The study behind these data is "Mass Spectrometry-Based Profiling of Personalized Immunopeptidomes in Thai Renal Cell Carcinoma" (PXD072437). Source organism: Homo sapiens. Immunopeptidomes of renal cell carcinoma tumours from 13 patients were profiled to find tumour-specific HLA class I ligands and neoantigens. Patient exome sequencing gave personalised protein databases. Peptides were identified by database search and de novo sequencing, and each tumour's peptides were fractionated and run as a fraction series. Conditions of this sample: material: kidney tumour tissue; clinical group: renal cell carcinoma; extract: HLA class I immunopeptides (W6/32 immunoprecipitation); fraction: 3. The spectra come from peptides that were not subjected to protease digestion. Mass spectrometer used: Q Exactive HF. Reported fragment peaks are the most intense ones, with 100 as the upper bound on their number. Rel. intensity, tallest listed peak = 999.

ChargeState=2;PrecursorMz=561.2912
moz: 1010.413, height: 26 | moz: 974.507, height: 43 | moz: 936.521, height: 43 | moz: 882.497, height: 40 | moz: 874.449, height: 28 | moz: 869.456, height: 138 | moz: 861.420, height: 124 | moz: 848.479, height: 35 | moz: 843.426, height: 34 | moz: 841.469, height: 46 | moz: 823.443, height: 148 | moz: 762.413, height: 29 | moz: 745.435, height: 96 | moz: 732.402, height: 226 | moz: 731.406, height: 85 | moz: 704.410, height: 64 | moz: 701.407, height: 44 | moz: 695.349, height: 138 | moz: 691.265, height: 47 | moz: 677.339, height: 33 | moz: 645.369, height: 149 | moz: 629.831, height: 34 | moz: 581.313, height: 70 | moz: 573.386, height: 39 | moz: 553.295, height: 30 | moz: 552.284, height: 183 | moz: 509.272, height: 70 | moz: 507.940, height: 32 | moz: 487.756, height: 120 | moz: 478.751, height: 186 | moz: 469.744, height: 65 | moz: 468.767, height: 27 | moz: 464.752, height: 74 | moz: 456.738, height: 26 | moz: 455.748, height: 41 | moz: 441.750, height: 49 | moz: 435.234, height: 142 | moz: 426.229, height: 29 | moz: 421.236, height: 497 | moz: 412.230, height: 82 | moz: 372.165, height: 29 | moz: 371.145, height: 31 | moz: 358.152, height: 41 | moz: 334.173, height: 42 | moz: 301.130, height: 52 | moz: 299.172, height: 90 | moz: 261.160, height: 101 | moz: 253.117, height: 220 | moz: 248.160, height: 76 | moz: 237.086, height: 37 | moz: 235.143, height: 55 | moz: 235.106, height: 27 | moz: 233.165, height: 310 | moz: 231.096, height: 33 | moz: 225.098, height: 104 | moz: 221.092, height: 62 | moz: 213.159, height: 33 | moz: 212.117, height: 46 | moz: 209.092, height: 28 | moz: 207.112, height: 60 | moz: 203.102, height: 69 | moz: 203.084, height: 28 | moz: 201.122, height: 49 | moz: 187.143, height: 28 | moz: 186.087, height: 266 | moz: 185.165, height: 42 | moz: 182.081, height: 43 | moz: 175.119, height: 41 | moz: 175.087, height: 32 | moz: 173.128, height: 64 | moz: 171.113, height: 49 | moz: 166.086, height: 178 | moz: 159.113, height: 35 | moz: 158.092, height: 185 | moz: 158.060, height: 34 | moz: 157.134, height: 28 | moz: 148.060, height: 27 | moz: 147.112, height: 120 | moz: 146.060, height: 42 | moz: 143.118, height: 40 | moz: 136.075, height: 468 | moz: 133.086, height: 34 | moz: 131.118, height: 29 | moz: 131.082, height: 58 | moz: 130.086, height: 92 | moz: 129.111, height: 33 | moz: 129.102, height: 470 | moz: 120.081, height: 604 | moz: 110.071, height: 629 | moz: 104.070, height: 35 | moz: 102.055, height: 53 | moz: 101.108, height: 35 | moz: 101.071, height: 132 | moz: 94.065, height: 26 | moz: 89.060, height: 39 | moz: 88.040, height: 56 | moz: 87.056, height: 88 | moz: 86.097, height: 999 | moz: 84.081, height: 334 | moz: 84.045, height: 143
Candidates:
- FIIRDSHSF, more likely than not, 75%
- FLIRDSHSF, less likely, 20%
I/L variants: identical fragment masses.
Observed mass: 1120.568 Da
Peak identities for the leading candidate: Imm-L/I = 86.10, Imm-D = 88.04, Imm-H = 110.07, Imm-F = 120.08, Imm-R = 129.11, y(1) = 166.09, int(SH) = 225.10, a(2) = 233.17, y(2)-H2O = 235.11, y(2) = 253.12, b(2) = 261.16, y(3)-H2O = 372.17, b(7)-H2O^2 = 426.23, b(7)^2 = 435.23, b(8)-H2O^2 = 469.74, b(8)^2 = 478.75, y(8)^2 = 487.76, precursor-H2O^2 = 552.28, b(5) = 645.37, a(6) = 704.41, b(6) = 732.40, a(7) = 841.47, y(7) = 861.42, b(7) = 869.46, y(8) = 974.51